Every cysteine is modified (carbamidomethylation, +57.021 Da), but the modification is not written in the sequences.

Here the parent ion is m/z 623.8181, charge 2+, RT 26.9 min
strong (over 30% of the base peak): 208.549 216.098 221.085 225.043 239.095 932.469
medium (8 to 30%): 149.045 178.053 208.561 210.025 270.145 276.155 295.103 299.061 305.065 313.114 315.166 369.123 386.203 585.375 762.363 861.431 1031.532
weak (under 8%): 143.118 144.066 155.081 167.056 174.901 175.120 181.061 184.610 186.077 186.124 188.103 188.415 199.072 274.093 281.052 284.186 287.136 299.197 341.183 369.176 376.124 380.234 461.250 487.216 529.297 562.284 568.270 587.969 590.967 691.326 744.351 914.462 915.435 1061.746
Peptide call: TNVAVAENTAKE 99%
Mods: none; Share of listed intensity explained: 38%; Cleavages seen: 7 of 11; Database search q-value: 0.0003; Species: Mus musculus; Precursor neutral mass: 1245.622 Da; Peptide ends: one end was not made by the enzyme; Order taken from the database: T1-N2, N8-A10, K11-E12
Peaks accounted for:
ion	m/z
a2	188.103
b2-NH3	199.072
b2	216.098
y2	276.155
NTA internal	287.136
b3	315.166
b4-NH3	369.176
b4	386.203
y5	562.284
y6	691.326
y7-H2O	744.351
y7	762.363
y8	861.431
y9-H2O	914.462
y9-NH3	915.435
y9	932.469
y10	1031.532

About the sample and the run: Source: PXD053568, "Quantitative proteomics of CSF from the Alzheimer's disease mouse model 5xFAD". The analysed material came from Mus musculus. Sample conditions: material: cerebrospinal fluid. Digestion: trypsin. Acquisition: HCD on Q Exactive HF.